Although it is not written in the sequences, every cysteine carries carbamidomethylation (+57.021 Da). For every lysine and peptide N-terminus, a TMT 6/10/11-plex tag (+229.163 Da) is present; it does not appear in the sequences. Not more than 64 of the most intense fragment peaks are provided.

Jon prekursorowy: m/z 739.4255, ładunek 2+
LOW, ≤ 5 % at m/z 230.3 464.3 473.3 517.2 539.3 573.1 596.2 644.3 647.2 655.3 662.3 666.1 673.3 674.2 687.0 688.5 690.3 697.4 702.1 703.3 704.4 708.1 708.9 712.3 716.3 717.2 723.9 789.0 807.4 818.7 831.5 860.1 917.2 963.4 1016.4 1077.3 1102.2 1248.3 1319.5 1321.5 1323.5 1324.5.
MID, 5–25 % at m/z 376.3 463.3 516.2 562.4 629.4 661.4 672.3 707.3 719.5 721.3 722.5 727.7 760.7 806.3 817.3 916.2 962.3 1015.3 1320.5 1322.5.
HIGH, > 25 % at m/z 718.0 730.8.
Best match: GGGDMAVVVSK
ID confidence: very high, 99%
Formula: C58[13C]8H114N14[15N]2O19S | Error: -0.8 ppm | Matched intensity: 60% | Backbone bonds with an ion: 9 of 10 | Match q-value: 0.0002 | Protein match: Tudor and KH domain-containing protein (TDRKH, Q9Y2W6) | Residues: 257-267 | Taxon: Homo sapiens | Precursor neutral mass: 1476.836 Da
Fragment ions: 376.3 y1; 463.3 y2; 464.3 y2 iso1; 516.2 b4; 517.2 b4 iso1; 539.3 y8^2; 562.4 y3; 596.2 y10^2; 644.3 y4-17; 647.2 b5; 661.4 y4; 662.3 y4 iso1; 690.3 a6; 718.0 b6; 730.8 precursor-18^2; 817.3 b7; 831.5 y6; 916.2 b8; 917.2 b8 iso1; 962.3 y7; 963.4 y7 iso1

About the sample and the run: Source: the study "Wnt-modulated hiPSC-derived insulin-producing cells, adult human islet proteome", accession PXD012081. The sample was obtained from Homo sapiens. Sample conditions: run type: fraction series; material: hiPSC-derived pancreatic endocrine cells and adult pancreatic islets (mixed in TMT pool); extract: basic pH reversed-phase peptide fraction. Proteolysis was carried out with trypsin. The mass spectrometer used was Orbitrap Fusion, with CID as the fragmentation method. Expect fragment mass errors of up to 0.5 m/z.